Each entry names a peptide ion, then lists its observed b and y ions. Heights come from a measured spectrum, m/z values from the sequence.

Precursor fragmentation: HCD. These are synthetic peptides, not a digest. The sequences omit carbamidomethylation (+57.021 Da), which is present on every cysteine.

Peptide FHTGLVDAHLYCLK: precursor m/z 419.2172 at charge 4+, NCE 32
147.11 43 y1
222.11 2 b4^2+
260.20 16 y2
285.13 39 b2
386.18 5 b3
411.22 2 y10^3+
417.22 62 y6^2+
420.23 72 y3
443.20 22 b4
452.74 15 y7^2+
509.60 3 y13^3+
510.25 100 y8^2+
556.29 42 b5
559.79 41 y9^2+
583.29 35 y4
616.33 1 y10^2+
696.37 35 y5
833.43 4 y6
904.47 2 y7

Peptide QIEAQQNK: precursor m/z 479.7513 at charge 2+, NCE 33
147.11 29 y1
242.15 3 b2
261.16 100 y2
359.18 5 y6^2+
389.21 26 y3
517.27 2 y4
588.31 4 y5

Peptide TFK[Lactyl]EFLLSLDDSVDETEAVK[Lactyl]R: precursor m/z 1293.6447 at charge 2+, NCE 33
175.12 94 y1
578.28 37 b4
838.43 52 b6
904.47 70 y7
1205.60 56 y10
1320.63 35 y11
1435.65 86 y12
1635.77 100 y14
1748.85 54 y15
1861.94 32 y16

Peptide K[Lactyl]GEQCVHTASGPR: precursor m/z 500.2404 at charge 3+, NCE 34
175.12 12 y1
258.13 3 b4^2+
258.14 19 b2
272.17 6 y2
329.19 13 y3
363.19 22 y7^2+
387.19 22 b3
416.23 23 y4
487.26 48 y5
515.25 10 b4
588.31 100 y6
649.80 18 y12^2+
725.37 97 y7
824.44 32 y8